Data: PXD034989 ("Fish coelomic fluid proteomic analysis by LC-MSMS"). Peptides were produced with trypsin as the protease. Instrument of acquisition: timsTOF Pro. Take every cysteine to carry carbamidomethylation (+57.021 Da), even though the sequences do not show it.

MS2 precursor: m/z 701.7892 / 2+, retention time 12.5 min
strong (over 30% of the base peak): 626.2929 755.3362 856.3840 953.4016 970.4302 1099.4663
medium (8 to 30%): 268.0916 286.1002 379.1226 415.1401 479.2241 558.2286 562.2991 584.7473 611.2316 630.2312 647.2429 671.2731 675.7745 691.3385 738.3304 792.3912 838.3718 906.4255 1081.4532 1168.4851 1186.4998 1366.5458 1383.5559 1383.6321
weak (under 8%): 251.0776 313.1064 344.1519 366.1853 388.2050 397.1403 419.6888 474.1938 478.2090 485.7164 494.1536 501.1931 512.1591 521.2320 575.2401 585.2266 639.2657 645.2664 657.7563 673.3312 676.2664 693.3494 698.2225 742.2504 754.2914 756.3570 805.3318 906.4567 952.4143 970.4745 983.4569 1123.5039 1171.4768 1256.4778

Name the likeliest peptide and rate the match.
ESSENTEFNM[+15.9949]AK
Conf.: high, 99%
Alternatives: none in contention

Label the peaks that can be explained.
- 626.2929: y5
- 856.3840: y7
- 755.3362: y6
- 970.4302: y8
- 953.4016: y8-NH3
- 1099.4663: y9
- 630.2312: b6-H2O
- 1168.4851: y10-H2O
- 479.2241: y4
- 792.3912: y7-CH4SO
- 1186.4998: y10
- 691.3385: y6-CH4SO
- 838.3718: y7-H2O
- 584.7473: y10-H2O++
- 1081.4532: y9-H2O
- 562.2991: y5-CH4SO
- 415.1401: b4-H2O
- 286.1002: b3-H2O
- 906.4255: y8-CH4SO
- 485.7164: y8++
- 1256.4778: b11
- 419.6888: y7-H2O++
- 952.4143: y8-H2O

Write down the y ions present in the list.
y4, y5, y6, y7, y8, y9 and y10.

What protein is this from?
Latexin (A0A8C2G0P7, Cyprinus carpio), residues 224 to 235; the same sequence is also encoded elsewhere (other genes: 8).